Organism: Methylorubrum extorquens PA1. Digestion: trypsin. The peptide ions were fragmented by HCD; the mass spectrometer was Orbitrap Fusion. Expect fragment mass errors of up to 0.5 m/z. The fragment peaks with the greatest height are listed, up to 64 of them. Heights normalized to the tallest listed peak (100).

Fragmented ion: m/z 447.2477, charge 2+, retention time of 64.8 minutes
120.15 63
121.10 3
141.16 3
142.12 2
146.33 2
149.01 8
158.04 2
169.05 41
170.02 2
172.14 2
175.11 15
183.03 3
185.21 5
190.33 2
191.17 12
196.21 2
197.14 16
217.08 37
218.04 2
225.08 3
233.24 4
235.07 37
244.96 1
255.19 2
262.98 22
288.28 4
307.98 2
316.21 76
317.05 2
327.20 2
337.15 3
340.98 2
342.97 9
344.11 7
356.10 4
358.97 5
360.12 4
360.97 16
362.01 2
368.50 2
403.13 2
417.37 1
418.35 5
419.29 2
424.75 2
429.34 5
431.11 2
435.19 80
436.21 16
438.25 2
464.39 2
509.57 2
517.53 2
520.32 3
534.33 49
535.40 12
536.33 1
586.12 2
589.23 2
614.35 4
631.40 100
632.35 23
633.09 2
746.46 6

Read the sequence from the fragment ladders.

The neutral mass is 892.481 Da for the 2+ precursor at m/z 447.2477.

y ladder as read from the C-terminus, with water plus a proton (19.018) as the base:
y1 175.11: +156.09 = R
y2 288.28: +113.17 = L/I
y3 435.19: +146.91 = F
y4 534.33: +99.14 = V
y5 631.40: +97.07 = P
y6 746.46: +115.06 = D
From the end of the y ladder to the whole peptide (MH+): 147.03 = F

The peptide comes out as FDPVFLR, calculated mass 892.481 Da. The mass differences alone cannot distinguish L from I.

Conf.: 99%
Explained peaks:
y1	175.11
a2	235.07
b2	262.98
y2	288.28
y5^2	316.21
y3-NH3	418.35
y3-NH3 13C	419.29
y3	435.19
y3 13C	436.21
y4	534.33
y4 13C	535.40
y5-NH3	614.35
y5	631.40
y5 13C	632.35
y6	746.46